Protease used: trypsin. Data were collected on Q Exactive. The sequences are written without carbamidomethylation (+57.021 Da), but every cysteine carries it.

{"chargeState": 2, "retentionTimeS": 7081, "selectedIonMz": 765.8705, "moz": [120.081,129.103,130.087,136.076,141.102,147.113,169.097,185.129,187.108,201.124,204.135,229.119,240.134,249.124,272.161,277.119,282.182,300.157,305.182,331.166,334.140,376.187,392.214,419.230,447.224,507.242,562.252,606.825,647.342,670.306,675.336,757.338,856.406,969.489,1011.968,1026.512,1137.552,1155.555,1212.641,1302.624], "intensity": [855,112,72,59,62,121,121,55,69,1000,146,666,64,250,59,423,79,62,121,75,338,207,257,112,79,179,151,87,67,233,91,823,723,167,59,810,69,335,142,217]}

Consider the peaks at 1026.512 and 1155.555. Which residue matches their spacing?
Difference 129.043, in line with glutamate (E) (residue mass 129.043).

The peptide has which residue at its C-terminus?
Lysine, symbol K.

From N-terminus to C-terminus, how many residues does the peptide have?
Number of residues: 14.

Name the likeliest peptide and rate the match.
DIFEGLVSYDSTGK [0.99]

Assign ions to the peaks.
[(120.081, "F immonium"), (129.103, "y1-H2O"), (130.087, "y1-NH3"), (136.076, "Y immonium"), (147.113, "y1"), (187.108, "y2-NH3"), (201.124, "a2"), (204.135, "y2"), (229.119, "b2"), (249.124, "int FE-CO"), (277.119, "int FE"), (300.157, "int EGL"), (305.182, "y3"), (334.140, "int FEG"), (376.187, "b3"), (392.214, "y4"), (447.224, "int IFEG"), (507.242, "y5"), (562.252, "b5"), (647.342, "a6"), (670.306, "y6"), (675.336, "b6"), (757.338, "y7"), (856.406, "y8"), (969.489, "y9"), (1026.512, "y10"), (1137.552, "y11-H2O"), (1155.555, "y11"), (1302.624, "y12")]

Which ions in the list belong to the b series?
b2, b3, b5 and b6.

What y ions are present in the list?
y1, y2, y3, y4, y5, y6, y7, y8, y9, y10, y11 and y12.